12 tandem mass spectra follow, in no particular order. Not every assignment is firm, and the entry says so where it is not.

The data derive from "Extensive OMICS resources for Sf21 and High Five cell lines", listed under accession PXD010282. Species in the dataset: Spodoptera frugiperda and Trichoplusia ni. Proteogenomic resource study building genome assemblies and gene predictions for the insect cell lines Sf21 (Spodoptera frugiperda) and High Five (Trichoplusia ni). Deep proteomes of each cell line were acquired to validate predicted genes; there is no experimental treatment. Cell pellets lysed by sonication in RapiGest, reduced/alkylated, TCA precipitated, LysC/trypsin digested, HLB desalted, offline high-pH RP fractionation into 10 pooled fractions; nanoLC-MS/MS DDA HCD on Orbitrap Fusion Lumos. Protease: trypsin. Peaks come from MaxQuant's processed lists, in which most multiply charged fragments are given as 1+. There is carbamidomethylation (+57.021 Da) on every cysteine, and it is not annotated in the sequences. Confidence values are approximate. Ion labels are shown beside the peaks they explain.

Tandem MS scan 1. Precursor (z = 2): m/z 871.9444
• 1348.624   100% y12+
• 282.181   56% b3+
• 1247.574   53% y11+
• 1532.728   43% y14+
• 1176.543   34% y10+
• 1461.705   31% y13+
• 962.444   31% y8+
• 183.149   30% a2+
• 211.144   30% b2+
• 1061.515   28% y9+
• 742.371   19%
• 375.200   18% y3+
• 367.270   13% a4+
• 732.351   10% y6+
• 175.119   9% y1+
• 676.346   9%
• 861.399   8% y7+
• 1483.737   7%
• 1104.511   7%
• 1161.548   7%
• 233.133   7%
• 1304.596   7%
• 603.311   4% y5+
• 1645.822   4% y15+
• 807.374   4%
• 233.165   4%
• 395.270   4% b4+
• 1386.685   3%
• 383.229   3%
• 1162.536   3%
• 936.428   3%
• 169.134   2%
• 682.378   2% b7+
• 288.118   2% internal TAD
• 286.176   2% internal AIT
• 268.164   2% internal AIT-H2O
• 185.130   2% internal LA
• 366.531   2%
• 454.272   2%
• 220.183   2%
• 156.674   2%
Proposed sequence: PLAITADVTEELDAER, confident, 99%

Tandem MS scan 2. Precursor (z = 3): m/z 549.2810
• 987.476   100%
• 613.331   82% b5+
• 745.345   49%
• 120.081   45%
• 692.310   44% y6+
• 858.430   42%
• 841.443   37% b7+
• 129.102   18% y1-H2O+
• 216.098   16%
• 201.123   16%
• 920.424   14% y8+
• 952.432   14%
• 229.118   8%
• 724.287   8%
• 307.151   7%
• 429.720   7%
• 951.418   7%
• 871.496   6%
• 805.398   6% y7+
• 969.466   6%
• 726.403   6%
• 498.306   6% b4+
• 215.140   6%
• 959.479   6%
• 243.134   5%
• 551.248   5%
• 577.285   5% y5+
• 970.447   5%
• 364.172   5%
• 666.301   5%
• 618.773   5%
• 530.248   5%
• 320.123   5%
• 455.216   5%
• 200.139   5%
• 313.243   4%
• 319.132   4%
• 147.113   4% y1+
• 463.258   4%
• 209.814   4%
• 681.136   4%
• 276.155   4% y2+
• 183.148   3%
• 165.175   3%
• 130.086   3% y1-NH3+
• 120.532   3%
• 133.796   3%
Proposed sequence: REVLDIDIDDSVEK, confident, 99%

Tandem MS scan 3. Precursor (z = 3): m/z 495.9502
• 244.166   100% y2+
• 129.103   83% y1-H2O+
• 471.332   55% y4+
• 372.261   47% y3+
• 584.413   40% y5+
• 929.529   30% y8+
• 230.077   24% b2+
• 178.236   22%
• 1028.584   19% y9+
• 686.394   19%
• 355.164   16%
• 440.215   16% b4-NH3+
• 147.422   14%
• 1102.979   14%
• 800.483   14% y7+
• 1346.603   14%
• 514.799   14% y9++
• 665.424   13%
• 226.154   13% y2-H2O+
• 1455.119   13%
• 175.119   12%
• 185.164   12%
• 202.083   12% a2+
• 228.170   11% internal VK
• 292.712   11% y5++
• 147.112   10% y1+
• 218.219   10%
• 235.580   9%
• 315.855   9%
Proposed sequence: NDVKVESEIVKPK isolated at M+1, confident, 99%

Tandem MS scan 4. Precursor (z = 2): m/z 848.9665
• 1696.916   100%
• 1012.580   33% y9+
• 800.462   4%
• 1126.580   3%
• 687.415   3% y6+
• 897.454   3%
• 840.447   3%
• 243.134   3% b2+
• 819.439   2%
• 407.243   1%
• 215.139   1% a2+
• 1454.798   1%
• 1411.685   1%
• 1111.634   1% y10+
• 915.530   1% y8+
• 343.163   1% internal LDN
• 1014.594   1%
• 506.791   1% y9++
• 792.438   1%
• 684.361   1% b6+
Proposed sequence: IELDNVPLDKLEAAR isolated at M+1, fairly confident, 90%

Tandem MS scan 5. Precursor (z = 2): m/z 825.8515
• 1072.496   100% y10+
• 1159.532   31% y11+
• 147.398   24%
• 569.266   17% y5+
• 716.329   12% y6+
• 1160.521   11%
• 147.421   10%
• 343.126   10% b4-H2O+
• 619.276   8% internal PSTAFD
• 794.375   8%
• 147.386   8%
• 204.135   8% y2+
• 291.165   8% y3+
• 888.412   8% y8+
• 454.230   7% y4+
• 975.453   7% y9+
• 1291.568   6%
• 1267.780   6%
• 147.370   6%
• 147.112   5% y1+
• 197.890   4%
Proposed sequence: SN[Deamidated]GTMSPSTAFDYSGK, fairly confident, 90%

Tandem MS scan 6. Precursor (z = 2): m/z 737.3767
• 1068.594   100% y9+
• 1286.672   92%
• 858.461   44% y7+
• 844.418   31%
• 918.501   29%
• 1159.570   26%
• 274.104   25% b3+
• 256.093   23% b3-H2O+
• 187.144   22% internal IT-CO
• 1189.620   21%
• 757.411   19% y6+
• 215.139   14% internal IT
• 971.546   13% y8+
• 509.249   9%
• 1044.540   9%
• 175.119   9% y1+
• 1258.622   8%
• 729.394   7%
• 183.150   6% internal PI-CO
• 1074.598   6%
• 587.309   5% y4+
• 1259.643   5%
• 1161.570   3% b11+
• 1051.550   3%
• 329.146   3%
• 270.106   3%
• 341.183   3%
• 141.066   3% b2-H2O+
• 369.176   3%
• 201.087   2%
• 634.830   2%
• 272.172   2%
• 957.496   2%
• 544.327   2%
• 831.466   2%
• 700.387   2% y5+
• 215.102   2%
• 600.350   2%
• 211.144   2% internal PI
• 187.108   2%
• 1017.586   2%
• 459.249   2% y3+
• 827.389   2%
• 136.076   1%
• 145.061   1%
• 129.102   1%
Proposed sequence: GTDMPITGIQFHR isolated at M+1, fairly confident, 90%

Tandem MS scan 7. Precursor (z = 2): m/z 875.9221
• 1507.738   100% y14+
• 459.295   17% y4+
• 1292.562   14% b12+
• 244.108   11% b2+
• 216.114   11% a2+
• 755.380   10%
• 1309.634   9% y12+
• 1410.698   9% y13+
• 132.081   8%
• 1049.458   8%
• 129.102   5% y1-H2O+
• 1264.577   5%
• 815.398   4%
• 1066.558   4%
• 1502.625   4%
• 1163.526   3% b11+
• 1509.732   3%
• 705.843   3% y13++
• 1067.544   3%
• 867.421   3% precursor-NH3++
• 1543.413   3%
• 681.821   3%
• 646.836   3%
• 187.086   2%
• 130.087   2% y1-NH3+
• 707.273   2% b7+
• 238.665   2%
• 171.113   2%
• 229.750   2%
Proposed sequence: GWPTGADIQNTEPSKK plus a sodium ion in place of a proton (+21.982 Da), site not determined, tentative, 40%

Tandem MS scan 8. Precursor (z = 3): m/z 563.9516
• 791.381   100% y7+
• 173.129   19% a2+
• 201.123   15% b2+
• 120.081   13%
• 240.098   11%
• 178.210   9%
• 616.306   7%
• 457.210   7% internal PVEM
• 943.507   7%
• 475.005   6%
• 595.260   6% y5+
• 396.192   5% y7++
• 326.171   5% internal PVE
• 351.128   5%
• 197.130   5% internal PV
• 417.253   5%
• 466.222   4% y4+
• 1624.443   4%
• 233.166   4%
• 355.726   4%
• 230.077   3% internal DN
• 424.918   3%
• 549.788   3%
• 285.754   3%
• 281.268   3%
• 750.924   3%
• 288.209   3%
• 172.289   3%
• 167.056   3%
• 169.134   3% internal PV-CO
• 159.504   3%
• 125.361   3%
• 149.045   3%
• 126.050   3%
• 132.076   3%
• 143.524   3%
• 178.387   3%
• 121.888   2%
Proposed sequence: SLIDNNQIPVEMMGK isolated at M+1, leaning, 80%

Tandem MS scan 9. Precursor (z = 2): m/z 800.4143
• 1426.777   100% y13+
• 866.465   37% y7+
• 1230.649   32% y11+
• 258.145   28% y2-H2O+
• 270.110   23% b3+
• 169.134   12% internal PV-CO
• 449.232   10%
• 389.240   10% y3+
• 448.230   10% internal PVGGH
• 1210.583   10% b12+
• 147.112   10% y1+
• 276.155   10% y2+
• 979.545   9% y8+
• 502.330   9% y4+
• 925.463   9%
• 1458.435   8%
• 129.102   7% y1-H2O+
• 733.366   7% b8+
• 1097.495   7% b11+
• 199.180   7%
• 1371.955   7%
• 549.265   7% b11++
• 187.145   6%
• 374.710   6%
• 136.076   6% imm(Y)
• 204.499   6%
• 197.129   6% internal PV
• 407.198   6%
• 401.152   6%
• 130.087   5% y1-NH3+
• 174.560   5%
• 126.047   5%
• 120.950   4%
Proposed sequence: GDPVGGHISNYLLEK isolated at M+1, confident, 99%

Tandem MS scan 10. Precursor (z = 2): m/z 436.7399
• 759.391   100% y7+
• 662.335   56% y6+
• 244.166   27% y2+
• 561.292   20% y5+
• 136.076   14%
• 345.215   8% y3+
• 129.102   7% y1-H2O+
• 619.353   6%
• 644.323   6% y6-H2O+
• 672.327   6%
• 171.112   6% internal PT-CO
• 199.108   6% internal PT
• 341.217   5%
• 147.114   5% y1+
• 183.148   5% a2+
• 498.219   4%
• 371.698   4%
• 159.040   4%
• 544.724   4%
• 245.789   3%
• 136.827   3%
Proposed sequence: LPTTDTPK, confident, 99%

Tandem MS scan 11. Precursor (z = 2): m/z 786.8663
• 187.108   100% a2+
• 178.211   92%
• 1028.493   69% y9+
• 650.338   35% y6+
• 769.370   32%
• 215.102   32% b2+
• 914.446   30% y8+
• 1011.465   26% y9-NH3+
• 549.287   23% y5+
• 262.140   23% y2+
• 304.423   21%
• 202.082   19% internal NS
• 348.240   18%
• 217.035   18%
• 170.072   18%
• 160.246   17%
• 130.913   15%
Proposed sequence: DVNSQNTYTSTVDK isolated at M+1, fairly confident, 90%

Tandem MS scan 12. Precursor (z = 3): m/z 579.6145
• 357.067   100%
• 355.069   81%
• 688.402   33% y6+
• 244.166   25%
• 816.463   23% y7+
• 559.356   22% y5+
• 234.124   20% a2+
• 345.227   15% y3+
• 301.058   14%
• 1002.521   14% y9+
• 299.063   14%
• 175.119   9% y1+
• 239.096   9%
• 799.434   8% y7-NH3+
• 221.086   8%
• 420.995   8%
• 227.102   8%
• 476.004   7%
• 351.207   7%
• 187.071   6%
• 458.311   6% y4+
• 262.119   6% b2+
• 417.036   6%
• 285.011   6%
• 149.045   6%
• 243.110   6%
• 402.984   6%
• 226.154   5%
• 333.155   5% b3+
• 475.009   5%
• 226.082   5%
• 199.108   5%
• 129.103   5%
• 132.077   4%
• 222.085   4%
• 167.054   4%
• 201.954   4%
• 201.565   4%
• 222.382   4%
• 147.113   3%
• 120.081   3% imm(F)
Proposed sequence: NFAENSAGEQETLAVR isolated at M+1, confident, 99%